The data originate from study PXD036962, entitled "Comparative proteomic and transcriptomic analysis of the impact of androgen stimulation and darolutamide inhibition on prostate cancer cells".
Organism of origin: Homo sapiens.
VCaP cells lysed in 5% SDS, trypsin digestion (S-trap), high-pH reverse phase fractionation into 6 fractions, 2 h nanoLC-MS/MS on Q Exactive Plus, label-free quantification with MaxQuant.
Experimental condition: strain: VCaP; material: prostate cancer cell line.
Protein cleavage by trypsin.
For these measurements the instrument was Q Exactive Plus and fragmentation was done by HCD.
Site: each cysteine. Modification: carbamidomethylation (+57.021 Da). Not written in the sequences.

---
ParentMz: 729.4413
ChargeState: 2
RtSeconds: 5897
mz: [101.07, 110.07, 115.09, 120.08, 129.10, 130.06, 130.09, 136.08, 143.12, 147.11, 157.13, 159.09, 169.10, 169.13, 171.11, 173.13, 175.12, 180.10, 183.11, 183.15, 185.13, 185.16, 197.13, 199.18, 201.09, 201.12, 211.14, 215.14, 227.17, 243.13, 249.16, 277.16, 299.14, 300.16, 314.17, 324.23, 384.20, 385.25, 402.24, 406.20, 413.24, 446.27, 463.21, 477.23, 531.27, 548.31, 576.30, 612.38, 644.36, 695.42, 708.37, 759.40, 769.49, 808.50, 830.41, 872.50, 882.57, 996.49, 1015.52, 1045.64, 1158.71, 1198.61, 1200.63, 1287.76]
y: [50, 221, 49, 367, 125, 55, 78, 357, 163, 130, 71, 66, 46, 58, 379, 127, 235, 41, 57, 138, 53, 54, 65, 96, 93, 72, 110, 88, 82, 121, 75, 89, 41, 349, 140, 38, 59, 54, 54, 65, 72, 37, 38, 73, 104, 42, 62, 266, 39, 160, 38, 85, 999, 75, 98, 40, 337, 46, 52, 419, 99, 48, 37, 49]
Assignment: VAELYLPLLSIAR
Chance of being right: 99%
Monoisotopic mass: 1456.8654 Da; Cleavages seen: 7 of 12; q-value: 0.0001; Species: Homo sapiens; Neutral mass: 1456.868 Da; Order not fixed by the main ion series: V1-A2, P7-L9, S10-A12
Annotated peaks:
m/z 175.12: y1
m/z 446.27: y4
m/z 769.49: y7
m/z 385.25: y7++
m/z 882.57: y8
m/z 1045.64: y9
m/z 1158.71: y10
m/z 1287.76: y11
m/z 171.11: b2
m/z 300.16: b3
m/z 413.24: b4
m/z 576.30: b5
m/z 143.12: a2
m/z 548.31: a5
m/z 157.13: IA-CO internal
m/z 173.13: LS-CO internal
m/z 183.11: LS-H2O internal
m/z 183.15: LP-CO internal
m/z 185.13: IA internal
m/z 199.18: LL-CO internal
m/z 201.09: AE internal
m/z 201.12: LS internal
m/z 211.14: LP internal
m/z 215.14: EL-CO internal
m/z 227.17: LL internal
m/z 243.13: EL internal
m/z 249.16: LY-CO internal
m/z 277.16: LY internal
m/z 314.17: AEL internal
m/z 324.23: LPL internal
m/z 406.20: ELY internal
m/z 477.23: AELY internal
m/z 136.08: immonium Y